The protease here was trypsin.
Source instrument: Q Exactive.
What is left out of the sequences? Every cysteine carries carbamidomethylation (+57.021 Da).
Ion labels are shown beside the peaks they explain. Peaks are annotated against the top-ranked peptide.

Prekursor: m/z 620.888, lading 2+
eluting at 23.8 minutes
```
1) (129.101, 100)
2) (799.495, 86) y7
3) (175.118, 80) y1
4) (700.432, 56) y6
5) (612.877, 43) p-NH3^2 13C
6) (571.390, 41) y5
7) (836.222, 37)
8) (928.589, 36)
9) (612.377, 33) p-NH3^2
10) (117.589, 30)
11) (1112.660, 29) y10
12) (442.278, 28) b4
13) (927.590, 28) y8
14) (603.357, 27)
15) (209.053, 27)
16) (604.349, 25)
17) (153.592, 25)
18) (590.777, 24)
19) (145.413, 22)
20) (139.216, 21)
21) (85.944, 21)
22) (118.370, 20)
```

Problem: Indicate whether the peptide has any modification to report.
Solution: No reportable modification.

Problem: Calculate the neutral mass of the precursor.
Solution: The value is 1239.761 Da, the product of (m/z − 1.00728) and 2.

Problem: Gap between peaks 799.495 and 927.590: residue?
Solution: A gap of 128.095 fits lysine (K), residue mass 128.095.

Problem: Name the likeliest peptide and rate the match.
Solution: KGQKVEAIVLR (confidence 0.99)

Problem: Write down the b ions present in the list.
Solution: b4.

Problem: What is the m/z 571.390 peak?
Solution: At m/z 571.390: y5, corresponding to the last 5 residues (AIVLR), charge 1+.

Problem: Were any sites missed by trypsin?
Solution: 2 left uncut: after K1 and K4.